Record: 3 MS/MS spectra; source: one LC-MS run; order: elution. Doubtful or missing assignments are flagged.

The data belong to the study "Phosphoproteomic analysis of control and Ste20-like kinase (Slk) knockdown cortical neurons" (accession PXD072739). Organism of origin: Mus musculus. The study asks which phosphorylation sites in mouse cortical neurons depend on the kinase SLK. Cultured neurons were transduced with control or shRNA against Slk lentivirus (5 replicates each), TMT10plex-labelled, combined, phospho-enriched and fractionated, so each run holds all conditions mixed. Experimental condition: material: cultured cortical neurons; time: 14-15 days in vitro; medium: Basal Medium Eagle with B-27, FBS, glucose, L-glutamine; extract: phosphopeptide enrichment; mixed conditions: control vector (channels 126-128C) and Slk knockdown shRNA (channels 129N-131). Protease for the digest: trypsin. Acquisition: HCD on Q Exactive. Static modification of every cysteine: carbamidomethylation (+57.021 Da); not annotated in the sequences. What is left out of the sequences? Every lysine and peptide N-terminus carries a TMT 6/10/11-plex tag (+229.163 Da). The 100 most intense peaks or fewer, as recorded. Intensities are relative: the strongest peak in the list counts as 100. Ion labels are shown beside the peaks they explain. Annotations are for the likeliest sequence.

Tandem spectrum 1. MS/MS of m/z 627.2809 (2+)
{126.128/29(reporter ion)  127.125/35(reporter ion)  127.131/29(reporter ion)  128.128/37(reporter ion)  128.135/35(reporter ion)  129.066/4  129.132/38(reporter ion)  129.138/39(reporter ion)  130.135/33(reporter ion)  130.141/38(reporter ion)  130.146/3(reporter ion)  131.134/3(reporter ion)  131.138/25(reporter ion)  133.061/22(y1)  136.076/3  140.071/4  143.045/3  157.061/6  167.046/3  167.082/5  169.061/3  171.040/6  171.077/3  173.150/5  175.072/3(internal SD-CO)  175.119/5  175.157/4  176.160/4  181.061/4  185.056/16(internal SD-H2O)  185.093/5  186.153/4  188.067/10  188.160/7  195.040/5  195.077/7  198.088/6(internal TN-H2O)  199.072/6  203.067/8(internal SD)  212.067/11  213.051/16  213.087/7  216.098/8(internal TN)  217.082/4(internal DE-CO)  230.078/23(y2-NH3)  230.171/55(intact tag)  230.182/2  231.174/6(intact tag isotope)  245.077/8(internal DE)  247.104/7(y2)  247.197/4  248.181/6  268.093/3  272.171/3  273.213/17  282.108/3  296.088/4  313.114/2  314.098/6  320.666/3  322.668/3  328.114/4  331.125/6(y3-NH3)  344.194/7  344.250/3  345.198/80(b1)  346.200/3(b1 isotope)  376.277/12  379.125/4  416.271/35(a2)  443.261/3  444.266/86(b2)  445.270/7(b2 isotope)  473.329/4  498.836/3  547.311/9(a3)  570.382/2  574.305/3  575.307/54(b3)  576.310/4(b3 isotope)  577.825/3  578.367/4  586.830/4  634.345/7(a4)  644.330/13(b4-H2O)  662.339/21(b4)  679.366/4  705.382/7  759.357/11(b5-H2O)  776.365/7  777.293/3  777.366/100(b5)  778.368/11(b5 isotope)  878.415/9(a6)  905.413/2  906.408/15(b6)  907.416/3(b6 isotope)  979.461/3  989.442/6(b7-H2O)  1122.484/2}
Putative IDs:
  DVMSDETNN	99%
Elemental formula: C46[13C]4H81N12[15N]O22S
Calculated monoisotopic mass: 1252.5444 Da
Intensity explained: 78%
Neutral mass: 1252.547 Da
Specificity: one end was not made by the enzyme

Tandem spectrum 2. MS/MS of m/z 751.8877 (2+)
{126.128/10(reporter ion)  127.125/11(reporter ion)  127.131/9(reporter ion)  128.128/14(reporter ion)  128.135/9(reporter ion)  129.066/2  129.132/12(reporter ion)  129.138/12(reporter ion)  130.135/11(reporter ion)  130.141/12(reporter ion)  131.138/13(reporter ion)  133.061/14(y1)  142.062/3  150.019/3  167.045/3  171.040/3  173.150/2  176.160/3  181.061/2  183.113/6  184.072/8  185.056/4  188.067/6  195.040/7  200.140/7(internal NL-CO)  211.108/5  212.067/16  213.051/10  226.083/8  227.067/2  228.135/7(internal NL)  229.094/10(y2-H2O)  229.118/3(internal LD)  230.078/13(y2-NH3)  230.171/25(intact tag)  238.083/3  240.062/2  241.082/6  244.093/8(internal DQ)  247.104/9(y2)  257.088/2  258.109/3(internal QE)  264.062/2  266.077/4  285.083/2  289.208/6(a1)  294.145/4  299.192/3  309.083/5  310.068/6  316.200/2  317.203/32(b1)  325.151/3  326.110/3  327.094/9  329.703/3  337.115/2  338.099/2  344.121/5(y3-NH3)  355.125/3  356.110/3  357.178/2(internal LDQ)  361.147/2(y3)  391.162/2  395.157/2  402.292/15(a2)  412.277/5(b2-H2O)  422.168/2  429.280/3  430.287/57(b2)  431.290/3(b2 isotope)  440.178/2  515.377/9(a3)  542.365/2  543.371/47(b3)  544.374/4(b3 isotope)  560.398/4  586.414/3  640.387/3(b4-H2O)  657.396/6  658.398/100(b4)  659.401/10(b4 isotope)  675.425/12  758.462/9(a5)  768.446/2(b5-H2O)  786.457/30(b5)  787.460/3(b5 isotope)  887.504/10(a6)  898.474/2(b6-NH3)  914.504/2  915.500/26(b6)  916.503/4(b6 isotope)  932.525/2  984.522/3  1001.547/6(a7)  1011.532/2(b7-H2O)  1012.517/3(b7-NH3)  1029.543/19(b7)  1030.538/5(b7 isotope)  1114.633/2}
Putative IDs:
  SLLDQENLNNN	99%
Elemental formula: C59[13C]4H104N17[15N]O24
Calculated monoisotopic mass: 1501.7575 Da
Intensity explained: 75%
Neutral mass: 1501.761 Da
Specificity: one end was not made by the enzyme

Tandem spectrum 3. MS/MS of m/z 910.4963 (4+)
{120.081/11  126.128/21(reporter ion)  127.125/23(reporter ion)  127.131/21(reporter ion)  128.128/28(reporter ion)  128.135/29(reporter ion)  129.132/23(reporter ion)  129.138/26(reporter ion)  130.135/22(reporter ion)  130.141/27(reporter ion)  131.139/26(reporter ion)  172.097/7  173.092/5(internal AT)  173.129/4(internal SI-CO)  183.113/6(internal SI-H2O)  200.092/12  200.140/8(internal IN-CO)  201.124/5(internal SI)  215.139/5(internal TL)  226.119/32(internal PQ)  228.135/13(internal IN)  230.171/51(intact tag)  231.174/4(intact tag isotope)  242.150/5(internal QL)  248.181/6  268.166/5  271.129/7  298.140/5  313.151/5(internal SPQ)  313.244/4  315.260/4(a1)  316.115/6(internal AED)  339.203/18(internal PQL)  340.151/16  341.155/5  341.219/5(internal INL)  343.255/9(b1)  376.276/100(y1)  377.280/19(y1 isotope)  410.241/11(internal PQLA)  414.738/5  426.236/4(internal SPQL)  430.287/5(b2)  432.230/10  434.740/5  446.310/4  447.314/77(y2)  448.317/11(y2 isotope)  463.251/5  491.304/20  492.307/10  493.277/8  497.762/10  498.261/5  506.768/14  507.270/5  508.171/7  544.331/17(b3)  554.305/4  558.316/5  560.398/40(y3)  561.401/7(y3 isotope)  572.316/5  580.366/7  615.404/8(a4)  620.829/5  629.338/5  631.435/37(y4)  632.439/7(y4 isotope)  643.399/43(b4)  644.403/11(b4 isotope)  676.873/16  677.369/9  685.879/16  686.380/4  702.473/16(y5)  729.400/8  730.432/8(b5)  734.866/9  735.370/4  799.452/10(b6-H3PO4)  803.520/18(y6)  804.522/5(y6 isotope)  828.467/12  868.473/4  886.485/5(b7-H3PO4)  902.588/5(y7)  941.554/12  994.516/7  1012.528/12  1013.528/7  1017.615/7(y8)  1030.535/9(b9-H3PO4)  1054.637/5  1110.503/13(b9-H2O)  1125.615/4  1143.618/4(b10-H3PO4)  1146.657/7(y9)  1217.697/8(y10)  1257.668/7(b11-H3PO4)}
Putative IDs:
  LSNVSS[Phospho]SGSINLLESPQLATLAEDVTAALAK with an M+1 precursor	50%
  LSNVSSS[Phospho]GSINLLESPQLATLAEDVTAALAK with an M+1 precursor	40%
Same sequence; the site is what is uncertain.
Neutral mass: 3637.956 Da (M+1 peak)